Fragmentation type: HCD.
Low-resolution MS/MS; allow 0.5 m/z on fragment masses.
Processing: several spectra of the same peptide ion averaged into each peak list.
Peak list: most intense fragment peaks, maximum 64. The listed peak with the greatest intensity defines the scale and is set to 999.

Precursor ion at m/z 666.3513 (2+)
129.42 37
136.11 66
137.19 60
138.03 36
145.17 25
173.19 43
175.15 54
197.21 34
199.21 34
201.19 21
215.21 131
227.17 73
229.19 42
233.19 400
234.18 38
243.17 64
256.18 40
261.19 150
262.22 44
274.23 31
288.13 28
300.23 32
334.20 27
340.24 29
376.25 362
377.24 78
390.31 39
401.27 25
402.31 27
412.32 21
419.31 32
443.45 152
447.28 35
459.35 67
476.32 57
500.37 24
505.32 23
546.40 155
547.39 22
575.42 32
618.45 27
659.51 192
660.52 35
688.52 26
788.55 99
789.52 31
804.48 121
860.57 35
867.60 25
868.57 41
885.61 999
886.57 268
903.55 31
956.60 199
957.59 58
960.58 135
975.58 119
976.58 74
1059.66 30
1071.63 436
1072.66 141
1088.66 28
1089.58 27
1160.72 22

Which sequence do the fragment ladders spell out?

Converting the precursor at m/z 666.3513 (2+) to neutral mass gives 1330.688 Da.

Reading the y ions from the C-terminus, with water plus a proton (19.018) as the start:
y1 175.15: +156.13 = R
y2 274.23: +99.08 = V
y3 402.31: +128.08 = K/Q
y4 459.35: +57.04 = G
y5 546.40: +87.05 = S
y6 659.51: +113.11 = L/I
y7 788.55: +129.04 = E
y8 885.61: +97.06 = P
y9 956.60: +70.99 = A
y10 1071.63: +115.03 = D
Delta mass, final y ion to intact peptide (MH+): 260.07 = perhaps E + M, or F + L/I, or L/I + M(+15.99), or P + Y (order unknown)

b fragments, read from the N-terminus, starting with one proton (1.007):
b2 261.19: +260.18 = perhaps E + M, or F + L/I, or L/I + M(+15.99), or P + Y (order unknown)
b3 376.25: +115.06 = D
b4 447.28: +71.03 = A

The steps fix <260.18>DAPELSG(K/Q)VR, where a mass stands for residues that they leave open. L = Leu or Ile.

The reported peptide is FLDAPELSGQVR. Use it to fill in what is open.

260.18 = FL (calculated 260.152)
The whole peptide comes to 1330.688 Da, against 1330.688 measured.

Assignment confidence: 0.99
Explained peaks:
y1 175.15
a2 233.19
b2-H2O 243.17
y2-H2O 256.18
b2 261.19
y2 274.23
b3 376.25
b3 13C 377.24
y3 402.31
a4 419.31
y8^2 443.45
b4 447.28
y4 459.35
y5 546.40
y5 13C 547.39
y6 659.51
y6 13C 660.52
y7 788.55
y7 13C 789.52
y8-H2O 867.60
y8-NH3 868.57
y8 885.61
y8 13C 886.57
y9 956.60
y9 13C 957.59
y10 1071.63
y10 13C 1072.66